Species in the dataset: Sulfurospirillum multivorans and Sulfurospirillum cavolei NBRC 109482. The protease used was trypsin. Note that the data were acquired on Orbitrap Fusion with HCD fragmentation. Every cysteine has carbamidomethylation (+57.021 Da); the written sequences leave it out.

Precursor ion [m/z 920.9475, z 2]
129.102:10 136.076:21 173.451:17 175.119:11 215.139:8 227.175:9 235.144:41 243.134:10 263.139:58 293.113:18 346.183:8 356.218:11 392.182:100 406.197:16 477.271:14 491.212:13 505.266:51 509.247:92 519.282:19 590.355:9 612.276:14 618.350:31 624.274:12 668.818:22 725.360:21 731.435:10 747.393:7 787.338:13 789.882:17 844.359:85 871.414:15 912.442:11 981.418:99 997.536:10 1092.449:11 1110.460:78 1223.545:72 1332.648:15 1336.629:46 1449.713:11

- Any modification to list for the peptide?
  No.

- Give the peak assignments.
  175.119 -> y1 +R, 346.183 -> y3 +GN, 509.247 -> y4 +Y, 624.274 -> y5 +D, 787.338 -> y6 +Y, 844.359 -> y7 +G, 981.418 -> y8 +H, 491.212 -> y8^2, 1110.460 -> y9 +E, 1223.545 -> y10 +L, 612.276 -> y10^2, 1336.629 -> y11 +L, 668.818 -> y11^2, 1449.713 -> y12 +I, 725.360 -> y12^2, 789.882 -> y13^2 +E, 871.414 -> y14^2 +Y, 263.139 -> b2 +VY, 392.182 -> b3 +E, 505.266 -> b4 +I, 618.350 -> b5 +L, 731.435 -> b6 +L, 997.536 -> b8 +EH, 1332.648 -> b11 +GYD, 1092.449 -> y9-H2O, 235.144 -> a2, 477.271 -> a4, 590.355 -> a5, 912.442 -> p-NH3^2, 215.139 -> internal-EI-CO, 227.175 -> internal-IL, 243.134 -> internal-EI, 293.113 -> internal-YE, 356.218 -> internal-EIL, 406.197 -> internal-YEI, 519.282 -> internal-YEIL, 136.076 -> immonium Y

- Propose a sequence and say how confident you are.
  - VYEILLEHGYDYGNR, probability 0.99